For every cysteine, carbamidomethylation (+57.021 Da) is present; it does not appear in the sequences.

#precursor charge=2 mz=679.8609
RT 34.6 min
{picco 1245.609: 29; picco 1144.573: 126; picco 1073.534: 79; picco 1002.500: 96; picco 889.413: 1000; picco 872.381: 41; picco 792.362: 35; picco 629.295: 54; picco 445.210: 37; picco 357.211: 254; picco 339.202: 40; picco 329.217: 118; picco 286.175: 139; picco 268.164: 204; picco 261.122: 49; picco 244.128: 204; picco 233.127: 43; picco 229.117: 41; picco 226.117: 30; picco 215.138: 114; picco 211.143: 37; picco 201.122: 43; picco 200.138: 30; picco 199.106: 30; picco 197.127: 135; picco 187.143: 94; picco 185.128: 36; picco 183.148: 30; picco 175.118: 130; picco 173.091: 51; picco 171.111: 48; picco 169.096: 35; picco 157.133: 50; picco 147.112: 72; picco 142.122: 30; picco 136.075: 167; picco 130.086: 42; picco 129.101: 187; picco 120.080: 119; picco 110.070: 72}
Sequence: ITAAIPYYGYAR
Confidence in the match: secure
Not ruled out: n/a
Theoretical neutral mass: 1357.7030 Da | Mass error: +3.1 ppm | Bond coverage: 8 of 11 | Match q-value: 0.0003 | Precursor neutral mass: 1357.707 Da
Fragment annotation: 175.118 = y1 +R, 629.295 = y5, 792.362 = y6 +Y, 889.413 = y7 +P, 445.210 = y7^2+, 1002.500 = y8 +I, 1073.534 = y9 +A, 1144.573 = y10 +A, 1245.609 = y11 +T, 215.138 = b2 +IT, 286.175 = b3 +A, 357.211 = b4 +A, 872.381 = y7-NH3, 197.127 = b2-H2O, 268.164 = b3-H2O, 339.202 = b4-H2O, 187.143 = a2, 329.217 = a4, 157.133 = AI-CO internal, 173.091 = TA internal, 183.148 = IP-CO internal, 185.128 = AI internal, 211.143 = IP internal, 226.117 = TAA-H2O internal, 233.127 = PY-CO internal, 244.128 = TAA internal, 261.122 = PY internal, 136.075 = immonium Y

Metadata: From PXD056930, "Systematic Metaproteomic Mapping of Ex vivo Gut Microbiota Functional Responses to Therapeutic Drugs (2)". Experimental condition: organism: human gut metagenome; material: feces (ex vivo cultured gut microbiota). Digestion: trypsin. Mass spectrometer Orbitrap Exploris 480, fragmentation HCD.